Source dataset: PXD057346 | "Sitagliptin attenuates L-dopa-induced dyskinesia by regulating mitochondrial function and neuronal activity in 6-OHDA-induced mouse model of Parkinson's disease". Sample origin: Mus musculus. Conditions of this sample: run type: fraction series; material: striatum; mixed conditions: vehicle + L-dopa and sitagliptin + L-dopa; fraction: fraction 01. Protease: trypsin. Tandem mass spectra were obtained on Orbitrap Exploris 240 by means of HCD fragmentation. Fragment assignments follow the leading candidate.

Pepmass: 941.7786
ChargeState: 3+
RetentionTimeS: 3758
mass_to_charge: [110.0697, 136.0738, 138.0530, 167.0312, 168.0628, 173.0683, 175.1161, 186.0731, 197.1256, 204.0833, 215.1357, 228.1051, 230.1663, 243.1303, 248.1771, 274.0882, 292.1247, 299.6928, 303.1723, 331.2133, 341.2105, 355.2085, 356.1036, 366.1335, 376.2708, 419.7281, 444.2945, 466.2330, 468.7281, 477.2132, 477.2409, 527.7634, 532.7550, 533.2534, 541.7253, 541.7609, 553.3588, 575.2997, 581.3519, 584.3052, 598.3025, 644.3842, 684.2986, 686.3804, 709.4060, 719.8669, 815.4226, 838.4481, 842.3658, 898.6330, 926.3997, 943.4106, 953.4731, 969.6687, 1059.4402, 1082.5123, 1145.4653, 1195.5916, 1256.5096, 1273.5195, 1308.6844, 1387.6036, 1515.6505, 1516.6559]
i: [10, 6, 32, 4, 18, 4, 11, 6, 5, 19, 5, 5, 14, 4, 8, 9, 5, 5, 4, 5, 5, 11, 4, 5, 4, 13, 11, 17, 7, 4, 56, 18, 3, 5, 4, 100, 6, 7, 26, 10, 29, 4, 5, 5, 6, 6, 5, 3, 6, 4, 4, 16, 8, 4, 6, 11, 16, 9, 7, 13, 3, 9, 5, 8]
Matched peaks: 175.1161 is y1 +R, 303.1723 is y2 +Q, 466.2330 is y3 +Y, 684.2986 is y4 +W(diox), 842.3658 is y6 +GT, 943.4106 is y7 +T, 1145.4653 is y9 +SD, 1273.5195 is y10 +Q, 1515.6505 is y12 +EI, 331.2133 is b1 +(tmt)-T, 444.2945 is b2 +I, 581.3519 is b3 +H, 709.4060 is b4 +Q, 355.2085 is b4++, 838.4481 is b5 +E, 419.7281 is b5++, 953.4731 is b6 +D, 477.2409 is b6++, 1082.5123 is b7 +E, 541.7609 is b7++, 1195.5916 is b8 +L, 598.3025 is b8++, 1308.6844 is b9 +I, 468.7281 is b6-NH3++, 532.7550 is b7-H2O++, 553.3588 is a3, 215.1357 is int EL-CO, 243.1303 is int EL, 292.1247 is int YQ, 110.0697 is immonium H, 136.0738 is immonium Y, 230.1663 is whole tag, 1516.6559 is y12 isotope
ID: (tmt)-TIHQEDELIEIQSDTGTW(diox)YQR (prob. 90%)
Chemical formula: C119[13C]4H188N31[15N]O44
Calculated mass: 2822.3562 Da
Share of listed intensity explained: 66%
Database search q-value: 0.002
Protein match: Synaptic vesicle glycoprotein 2A (Sv2a, Q9JIS5)
Protein positions: 399-419
Species: Mus musculus
Precursor neutral mass: 2822.314 Da